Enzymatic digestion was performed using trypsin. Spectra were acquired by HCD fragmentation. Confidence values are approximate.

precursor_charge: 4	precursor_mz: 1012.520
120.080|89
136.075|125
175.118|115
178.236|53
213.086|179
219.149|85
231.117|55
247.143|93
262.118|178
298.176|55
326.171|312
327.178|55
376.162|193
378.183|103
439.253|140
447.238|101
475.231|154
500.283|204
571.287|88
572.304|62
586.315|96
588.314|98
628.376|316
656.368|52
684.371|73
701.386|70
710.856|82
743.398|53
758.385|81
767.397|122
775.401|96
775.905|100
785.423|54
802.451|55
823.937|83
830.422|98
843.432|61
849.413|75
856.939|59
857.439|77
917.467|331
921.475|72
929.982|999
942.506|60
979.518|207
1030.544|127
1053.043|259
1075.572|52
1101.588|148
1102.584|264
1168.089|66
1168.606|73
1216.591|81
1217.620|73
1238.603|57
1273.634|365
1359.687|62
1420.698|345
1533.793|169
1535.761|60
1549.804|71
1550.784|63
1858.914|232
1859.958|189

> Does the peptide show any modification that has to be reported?
No.

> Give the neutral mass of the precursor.
Mass (neutral) 4046.051 Da, computed as (m/z − 1.00728) × 4.

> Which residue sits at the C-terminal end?
R, that is, arginine.

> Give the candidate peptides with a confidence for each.
FNNVLLTADKFASAGYMVFVPDILFGDAISSDKPIDR
How sure: 99%

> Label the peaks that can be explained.
y1 +R = 175.12; y4 +PID = 500.28; y5 +K = 628.38; y6 +D = 743.40; y7 +S = 830.42; y8 +S = 917.47; y9 +I = 1030.54; y10 +A = 1101.59; y12 +GD = 1273.63; y13 +F = 1420.70; y13 2+ = 710.86; y14 +L = 1533.79; y14 2+ = 767.40; y15 2+ +I = 823.94; y17 2+ +PD = 929.98; y18 2+ +V = 979.52; y19 2+ +F = 1053.04; y20 2+ +V = 1102.58; y21 2+ +M = 1168.09; b2 +FN = 262.12; b3 +N = 376.16; b4 +V = 475.23; b5 +L = 588.31; b6 +L = 701.39; b7 +T = 802.45; b15 = 1549.80; b15 2+ = 775.40; b16 2+ +Y = 856.94; y14-H2O 2+ = 758.39; y17-NH3 2+ = 921.48; b5-NH3 = 571.29; b6-NH3 = 684.37; b7-NH3 = 785.42; internal PD = 213.09; internal VF-CO = 219.15; internal MV = 231.12; internal VF = 247.14; internal PDI = 326.17; internal MVF = 378.18; internal PDIL = 439.25; imm F = 120.08; imm Y = 136.08; b15 2+ isotope = 775.91; b16 2+ isotope = 857.44

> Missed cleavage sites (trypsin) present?
The missed-cleavage count is 1, with no cut after K10.

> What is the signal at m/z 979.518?
For m/z 979.518, the assignment is y18 2+: the last 18 residues (VPDILFGDAISSDKPIDR), charge 2+.

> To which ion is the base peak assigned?
You are looking at y17 2+ at m/z 929.982, which corresponds to the last 17 residues (PDILFGDAISSDKPIDR), charge 2+.

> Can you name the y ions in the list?
y1, y4, y5, y6, y7, y8, y9, y10, y12, y13, y14, y15, y17, y18, y19, y20 and y21.